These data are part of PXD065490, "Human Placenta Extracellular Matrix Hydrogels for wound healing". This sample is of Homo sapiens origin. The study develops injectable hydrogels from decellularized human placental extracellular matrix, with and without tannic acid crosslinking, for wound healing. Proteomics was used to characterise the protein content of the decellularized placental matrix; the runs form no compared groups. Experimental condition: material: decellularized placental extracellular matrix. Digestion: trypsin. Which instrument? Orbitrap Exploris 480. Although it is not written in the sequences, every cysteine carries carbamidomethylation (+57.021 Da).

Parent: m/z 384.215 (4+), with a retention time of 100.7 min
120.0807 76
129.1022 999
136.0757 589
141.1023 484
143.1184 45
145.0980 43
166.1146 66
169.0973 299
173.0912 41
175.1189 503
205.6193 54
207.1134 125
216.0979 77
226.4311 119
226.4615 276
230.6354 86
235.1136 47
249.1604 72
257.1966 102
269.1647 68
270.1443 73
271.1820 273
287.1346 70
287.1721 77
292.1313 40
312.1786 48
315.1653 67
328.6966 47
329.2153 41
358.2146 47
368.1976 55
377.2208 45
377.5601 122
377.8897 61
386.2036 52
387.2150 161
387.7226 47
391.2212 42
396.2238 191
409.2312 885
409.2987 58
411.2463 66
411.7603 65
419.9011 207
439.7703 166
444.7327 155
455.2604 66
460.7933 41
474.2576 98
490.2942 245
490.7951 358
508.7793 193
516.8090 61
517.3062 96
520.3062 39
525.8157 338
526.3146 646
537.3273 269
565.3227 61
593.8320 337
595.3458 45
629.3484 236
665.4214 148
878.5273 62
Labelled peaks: 136.08 -> immonium Y | 166.11 -> y2++ | 175.12 -> y1 | 230.64 -> y3++ | 249.16 -> a2 | 292.13 -> int(YAG) | 377.22 -> y9+++ | 387.22 -> y6++ | 396.22 -> y10+++ | 419.90 -> y11+++ | 444.73 -> y7++ | 474.26 -> y12+++ | 508.78 -> y8++ | 565.32 -> y9++ | 593.83 -> y10++ | 629.35 -> y11++
Proposed peptide: LYAGLKDLAEERR 0.99
Mods: none
Chemical formula: C67H112N20O21
Calculated monoisotopic mass: 1532.8311 Da
Intensity explained: 28%
Bond coverage: 10 of 12
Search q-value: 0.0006
Taxon: Homo sapiens
Residues the ladder does not order: L8-E10